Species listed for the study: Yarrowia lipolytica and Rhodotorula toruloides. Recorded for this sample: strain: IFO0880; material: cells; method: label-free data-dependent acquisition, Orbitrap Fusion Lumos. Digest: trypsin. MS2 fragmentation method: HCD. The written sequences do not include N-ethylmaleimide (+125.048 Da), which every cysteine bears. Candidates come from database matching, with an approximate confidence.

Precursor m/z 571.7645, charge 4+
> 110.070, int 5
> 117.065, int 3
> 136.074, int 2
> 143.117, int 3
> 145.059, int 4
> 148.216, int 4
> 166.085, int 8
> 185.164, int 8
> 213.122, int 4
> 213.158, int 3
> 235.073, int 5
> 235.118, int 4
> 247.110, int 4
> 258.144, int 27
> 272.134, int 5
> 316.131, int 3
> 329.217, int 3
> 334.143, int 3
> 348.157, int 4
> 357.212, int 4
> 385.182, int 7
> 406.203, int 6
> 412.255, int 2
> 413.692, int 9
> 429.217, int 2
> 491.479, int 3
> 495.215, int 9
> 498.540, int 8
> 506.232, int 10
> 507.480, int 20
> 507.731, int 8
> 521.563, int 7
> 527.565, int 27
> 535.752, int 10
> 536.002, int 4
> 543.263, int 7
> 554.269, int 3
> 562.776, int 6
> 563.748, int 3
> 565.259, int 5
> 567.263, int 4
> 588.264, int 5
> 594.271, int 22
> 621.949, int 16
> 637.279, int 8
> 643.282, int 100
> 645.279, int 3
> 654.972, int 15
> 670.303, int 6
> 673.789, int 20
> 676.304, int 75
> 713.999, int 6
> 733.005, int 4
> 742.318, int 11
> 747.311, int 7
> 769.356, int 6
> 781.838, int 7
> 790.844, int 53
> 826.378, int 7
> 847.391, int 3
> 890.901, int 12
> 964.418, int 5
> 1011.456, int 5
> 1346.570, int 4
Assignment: SGLVM[+15.9949]SLPHGYDGQGPEHSSGR (99%)
Modifications: oxidation on M5
Chemical formula: C95H146N30O34S
Theoretical neutral mass: 2283.0338 Da
Error: -2.2 ppm
Observed mass: 2283.029 Da
Stretches of unproven order: G13-Q14, P16-E17, S19-R22
Peak identities: 110.070 -> immonium H, 117.065 -> a2, 136.074 -> immonium Y, 145.059 -> b2, 185.164 -> int LV-CO, 213.158 -> int LV, 235.073 -> int M[+15.9949]S, 235.118 -> int PH, 247.110 -> int VM[+15.9949], 258.144 -> b3, 272.134 -> y5 2+, 316.131 -> int VM[+15.9949]S-H2O, 329.217 -> a4, 334.143 -> int VM[+15.9949]S, 348.157 -> int M[+15.9949]SL, 357.212 -> b4, 385.182 -> y7 2+, 406.203 -> y4, 413.692 -> y8 2+, 495.215 -> y14 3+, 506.232 -> y10 2+, 507.480 -> y19 4+, 507.731 -> y19 4+ 13C, 527.565 -> y15 3+, 535.752 -> y20 4+, 536.002 -> y20 4+ 13C, 543.263 -> y5, 563.748 -> y11 2+, 565.259 -> y16 3+, 567.263 -> parent-H2O 4+, 594.271 -> y17 3+, 643.282 -> y18 3+, 645.279 -> y12 2+, 673.789 -> y13 2+, 676.304 -> y19 3+, 713.999 -> y20 3+, 733.005 -> y21 3+, 742.318 -> y14 2+, 769.356 -> y7, 781.838 -> y15-H2O 2+, 790.844 -> y15 2+, 826.378 -> y8, 847.391 -> y16 2+, 890.901 -> y17 2+, 964.418 -> y18 2+, 1011.456 -> y10, 1346.570 -> y13